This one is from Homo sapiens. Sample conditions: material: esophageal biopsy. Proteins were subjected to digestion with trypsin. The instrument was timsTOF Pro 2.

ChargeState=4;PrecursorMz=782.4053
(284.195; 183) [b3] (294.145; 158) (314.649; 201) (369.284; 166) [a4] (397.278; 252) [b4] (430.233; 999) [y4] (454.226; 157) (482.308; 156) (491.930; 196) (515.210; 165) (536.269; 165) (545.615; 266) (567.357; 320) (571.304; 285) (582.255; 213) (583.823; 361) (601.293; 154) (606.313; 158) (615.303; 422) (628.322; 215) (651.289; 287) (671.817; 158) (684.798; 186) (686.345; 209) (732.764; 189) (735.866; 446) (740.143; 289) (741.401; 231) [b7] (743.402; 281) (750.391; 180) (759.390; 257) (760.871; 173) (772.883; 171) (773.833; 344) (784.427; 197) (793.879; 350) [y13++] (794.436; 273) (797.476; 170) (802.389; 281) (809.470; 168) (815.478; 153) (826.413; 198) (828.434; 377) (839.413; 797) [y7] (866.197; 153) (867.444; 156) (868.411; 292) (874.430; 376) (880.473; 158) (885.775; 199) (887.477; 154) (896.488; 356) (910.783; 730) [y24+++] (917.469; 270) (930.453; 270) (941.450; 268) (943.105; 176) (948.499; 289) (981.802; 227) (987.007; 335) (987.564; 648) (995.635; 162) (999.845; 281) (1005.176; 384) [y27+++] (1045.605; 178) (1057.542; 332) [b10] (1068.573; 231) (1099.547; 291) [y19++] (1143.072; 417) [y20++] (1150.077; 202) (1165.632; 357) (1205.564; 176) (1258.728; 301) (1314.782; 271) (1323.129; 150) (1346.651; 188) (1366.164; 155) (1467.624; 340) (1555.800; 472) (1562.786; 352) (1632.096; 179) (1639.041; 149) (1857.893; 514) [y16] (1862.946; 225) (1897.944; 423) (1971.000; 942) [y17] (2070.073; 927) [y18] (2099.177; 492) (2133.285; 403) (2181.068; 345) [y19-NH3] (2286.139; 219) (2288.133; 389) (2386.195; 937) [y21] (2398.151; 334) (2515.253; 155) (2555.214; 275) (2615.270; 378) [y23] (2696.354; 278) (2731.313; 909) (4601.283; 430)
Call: LGLLDTQTSQVLTAVDKDNKFFFDPSAR
Est. probability: 0.90
Calculated monoisotopic mass: 3125.6033 Da
Bond coverage: 13 of 27
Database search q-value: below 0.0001
Source protein: Epiplakin (EPPK1, P58107)
Protein's organism: Homo sapiens
Precursor neutral mass: 3125.592 Da
Order not shown by the fragments: G2-L3, T6-Q7, T13-V15, D16-F21, F22-D24, P25-R28